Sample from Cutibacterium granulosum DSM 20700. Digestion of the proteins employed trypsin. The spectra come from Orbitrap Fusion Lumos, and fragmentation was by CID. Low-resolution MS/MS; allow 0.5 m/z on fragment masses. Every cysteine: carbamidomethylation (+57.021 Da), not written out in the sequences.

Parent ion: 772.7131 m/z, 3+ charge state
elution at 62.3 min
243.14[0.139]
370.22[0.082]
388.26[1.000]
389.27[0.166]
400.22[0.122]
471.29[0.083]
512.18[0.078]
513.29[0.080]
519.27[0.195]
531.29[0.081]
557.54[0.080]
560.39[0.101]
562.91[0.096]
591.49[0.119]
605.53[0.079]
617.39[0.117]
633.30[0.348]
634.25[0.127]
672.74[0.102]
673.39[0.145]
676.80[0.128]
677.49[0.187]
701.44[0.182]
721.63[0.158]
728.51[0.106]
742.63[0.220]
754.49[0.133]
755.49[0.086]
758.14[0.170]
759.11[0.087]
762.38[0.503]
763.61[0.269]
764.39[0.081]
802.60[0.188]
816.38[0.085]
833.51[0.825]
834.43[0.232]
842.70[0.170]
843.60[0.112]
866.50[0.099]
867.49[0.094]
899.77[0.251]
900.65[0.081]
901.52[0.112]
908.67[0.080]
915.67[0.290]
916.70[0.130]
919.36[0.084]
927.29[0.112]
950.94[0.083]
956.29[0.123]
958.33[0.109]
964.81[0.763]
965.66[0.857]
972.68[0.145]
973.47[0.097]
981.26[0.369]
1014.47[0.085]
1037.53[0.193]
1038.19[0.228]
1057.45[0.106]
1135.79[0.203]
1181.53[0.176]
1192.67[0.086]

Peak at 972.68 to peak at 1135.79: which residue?
Here the gap is 163.11, a match for tyrosine (Y) with its residue mass of 163.06.

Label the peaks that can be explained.
388.26	y4
519.27	y5 +M
633.30	y6 +N
762.38	y7 +E
833.51	y8 +A
562.91	y10(2+) +CM
1181.53	y11 +G
591.49	y11(2+)
701.44	y13(2+) +GY
758.14	y14(2+) +I
981.26	y18(2+)
1037.53	y19(2+) +L
243.14	b2 +LE
802.60	b7
915.67	b8 +I
972.68	b9 +G
1135.79	b10 +Y
1192.67	b11 +G
742.63	b13(2+) +CM
842.70	b15(2+) +AE
899.77	b16(2+) +N
964.81	b17(2+) +M
389.27	y4+i
634.25	y6+i
834.43	y8+i
916.70	b8+i

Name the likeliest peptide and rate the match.
LELPIHVIGYGCMAENMPSGK
Assignment confidence: 0.99
Other possibilities: nothing close

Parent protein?
Probable cytosol aminopeptidase (pepA, A0A9X5LTS8), residues 314 to 334; number of other genes with the same peptide: 1.

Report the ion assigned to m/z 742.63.
You are looking at b13(2+) at m/z 742.63, which corresponds to the first 13 residues (LELPIHVIGYGCM), charge 2+.

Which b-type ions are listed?
b2, b7, b8, b9, b10, b11, b13, b15, b16 and b17.